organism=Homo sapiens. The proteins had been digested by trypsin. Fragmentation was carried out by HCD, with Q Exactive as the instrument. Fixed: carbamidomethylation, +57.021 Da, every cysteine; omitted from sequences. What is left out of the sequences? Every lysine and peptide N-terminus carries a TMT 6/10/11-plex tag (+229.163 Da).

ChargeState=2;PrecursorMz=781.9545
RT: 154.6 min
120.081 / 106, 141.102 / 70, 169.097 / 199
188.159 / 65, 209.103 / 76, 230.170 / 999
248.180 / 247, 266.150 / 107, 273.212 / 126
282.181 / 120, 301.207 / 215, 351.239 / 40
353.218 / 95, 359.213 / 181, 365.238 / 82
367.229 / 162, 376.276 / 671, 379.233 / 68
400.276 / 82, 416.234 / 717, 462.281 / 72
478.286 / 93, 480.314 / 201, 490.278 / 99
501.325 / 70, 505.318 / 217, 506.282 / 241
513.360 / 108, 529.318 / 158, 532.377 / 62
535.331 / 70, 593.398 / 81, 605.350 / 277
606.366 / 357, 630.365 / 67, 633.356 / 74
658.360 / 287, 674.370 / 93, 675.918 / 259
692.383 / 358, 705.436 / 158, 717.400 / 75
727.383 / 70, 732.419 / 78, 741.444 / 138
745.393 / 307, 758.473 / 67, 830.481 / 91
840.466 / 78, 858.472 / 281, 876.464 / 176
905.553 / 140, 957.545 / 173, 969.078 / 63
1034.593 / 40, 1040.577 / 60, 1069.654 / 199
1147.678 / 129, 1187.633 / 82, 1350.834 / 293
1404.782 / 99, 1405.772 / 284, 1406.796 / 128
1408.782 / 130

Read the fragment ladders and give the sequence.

Converting the precursor at m/z 781.9545 (2+) to neutral mass gives 1561.894 Da.

y series, read from the C-terminus, starting from water plus a proton (19.018):
y1 376.276: +357.258 = K(+229.16)
y2 505.318: +129.042 = E
y3 606.366: +101.048 = T
y4 705.436: +99.070 = V
y6 905.553: +200.117 = a gap, perhaps L/I + S, or T + V
y7 1034.593: +129.040 = E
y8 1147.678: +113.085 = L/I
Going from the last y ion to the whole peptide (MH+): 415.22 = a gap, perhaps W, or A + D, or E + G, after taking off the terminal +229.16

From the N-terminus, the b series, with one proton (1.007) as its origin:
b1 301.207: +300.200 = A with the terminal +229.16
b2 416.234: +115.027 = D
b3 529.318: +113.084 = L/I
b4 658.360: +129.042 = E
b5 745.393: +87.033 = S
b6 858.472: +113.079 = L/I
b7 957.545: +99.073 = V
b9 1187.633: +230.088 = a gap, perhaps E + T
Last b ion to whole peptide (MH+, less water): 357.26 = K(+229.16)

The matched peptide reads ADIESLVTEK and has a calculated mass of 1561.897 Da. The mass differences alone cannot distinguish L from I.

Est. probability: 99%
Assignments:
- intact tag, 230.170
- b2, 416.234
- y1, 376.276
- y3, 606.366
- b5, 745.393
- b4, 658.360
- b6, 858.472
- y2, 505.318
- b1, 301.207
- b7, 957.545
- y4, 705.436
- b3, 529.318
- y6, 905.553
- y8, 1147.678
- a1, 273.212
- a6, 830.481
- b9, 1187.633
- b6-H2O, 840.466
- a5, 717.400
- b5-H2O, 727.383
- a3, 501.325
- a4, 630.365
- b8-H2O, 1040.577
- y7, 1034.593